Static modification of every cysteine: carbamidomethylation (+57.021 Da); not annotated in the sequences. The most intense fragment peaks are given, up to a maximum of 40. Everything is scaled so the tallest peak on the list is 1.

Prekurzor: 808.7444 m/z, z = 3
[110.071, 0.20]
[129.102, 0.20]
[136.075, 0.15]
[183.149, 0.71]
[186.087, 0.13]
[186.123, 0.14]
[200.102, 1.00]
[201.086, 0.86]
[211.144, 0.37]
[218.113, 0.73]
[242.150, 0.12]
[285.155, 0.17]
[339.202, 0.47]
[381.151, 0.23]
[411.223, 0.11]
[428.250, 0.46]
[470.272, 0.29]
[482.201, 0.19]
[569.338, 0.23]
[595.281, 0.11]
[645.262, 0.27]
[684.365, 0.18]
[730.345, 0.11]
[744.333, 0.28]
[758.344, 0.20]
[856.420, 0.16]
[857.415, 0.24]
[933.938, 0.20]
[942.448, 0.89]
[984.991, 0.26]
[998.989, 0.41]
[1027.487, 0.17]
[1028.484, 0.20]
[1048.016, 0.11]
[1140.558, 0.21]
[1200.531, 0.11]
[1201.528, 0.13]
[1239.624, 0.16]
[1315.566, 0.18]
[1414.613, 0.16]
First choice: GKGQVVDGDNGIVYTHQDIPIQA
Match confidence: 0.99
Elemental formula: C105H166N30O36
Precursor mass error: +1.3 ppm
Bond coverage: 11 of 22
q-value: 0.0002
Neutral mass: 2423.211 Da
Order not fixed by the main ion series: G1-K2, G3-V5, G8-D9, N10-G11, Y14-D18, P20-I21, Q22-A23
Ion assignments: 110.071 = imm H, 136.075 = imm Y, 183.149 = internal IP-CO, 186.087 = internal GQ, 186.123 = b2, 200.102 = y2-H2O, 201.086 = y2-NH3, 211.144 = internal IP, 218.113 = y2, 242.150 = internal IQ, 285.155 = internal GQV, 339.202 = internal PIQ, 381.151 = internal HQD, 411.223 = y4-NH3, 428.250 = y4, 470.272 = b5, 482.201 = internal THQD, 569.338 = b6, 684.365 = b7, 856.420 = b9, 933.938 = b18-NH3(2+), 942.448 = b18(2+), 998.989 = b19(2+), 1027.487 = b11, 1028.484 = b11+i, 1140.558 = b12, 1239.624 = b13

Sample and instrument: The analysed material came from Arabidopsis thaliana. Conditions of this sample: genotype: PRR9:PRR9-GFP transgenic; material: seedlings; treatment: blue light 40 µmol m-2 s-1; time: 5 h blue light from ZT0 (ZT5); medium: MS medium with 3% sucrose; extract: GFP-Trap immunoprecipitation of PRR9-GFP, on-bead trypsin digest. The proteins had been digested by trypsin. Spectra from Orbitrap Fusion Lumos, fragmentation method HCD.